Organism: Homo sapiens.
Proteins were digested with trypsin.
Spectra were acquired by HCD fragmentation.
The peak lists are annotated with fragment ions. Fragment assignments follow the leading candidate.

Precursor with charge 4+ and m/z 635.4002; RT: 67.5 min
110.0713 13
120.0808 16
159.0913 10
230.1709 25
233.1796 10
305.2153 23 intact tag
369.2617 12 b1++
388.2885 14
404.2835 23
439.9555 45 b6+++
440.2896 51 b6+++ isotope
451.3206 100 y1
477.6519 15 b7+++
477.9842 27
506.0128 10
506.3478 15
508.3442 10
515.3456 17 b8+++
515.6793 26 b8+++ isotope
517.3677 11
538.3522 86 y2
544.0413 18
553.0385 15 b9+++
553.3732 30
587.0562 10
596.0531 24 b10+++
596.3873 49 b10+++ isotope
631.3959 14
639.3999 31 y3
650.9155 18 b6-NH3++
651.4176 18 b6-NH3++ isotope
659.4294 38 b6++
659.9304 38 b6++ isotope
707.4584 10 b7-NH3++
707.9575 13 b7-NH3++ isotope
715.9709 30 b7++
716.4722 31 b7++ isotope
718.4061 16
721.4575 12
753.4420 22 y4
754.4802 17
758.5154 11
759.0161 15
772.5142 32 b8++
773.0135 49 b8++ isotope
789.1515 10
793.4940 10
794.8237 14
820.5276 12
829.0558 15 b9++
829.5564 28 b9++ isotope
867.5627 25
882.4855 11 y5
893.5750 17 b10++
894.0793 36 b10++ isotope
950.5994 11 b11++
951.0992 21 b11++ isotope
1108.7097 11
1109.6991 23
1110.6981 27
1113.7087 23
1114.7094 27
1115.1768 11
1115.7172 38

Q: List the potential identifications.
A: [+304.2071]-K[+304.2071]PLRVDLILENTSK[+304.2071]
Estimated probability: 0.99

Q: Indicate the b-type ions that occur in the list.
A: b1, b6, b7, b8, b9, b10 and b11.

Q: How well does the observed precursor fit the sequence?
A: The computed m/z is 635.4004; the error is therefore -0.4 ppm.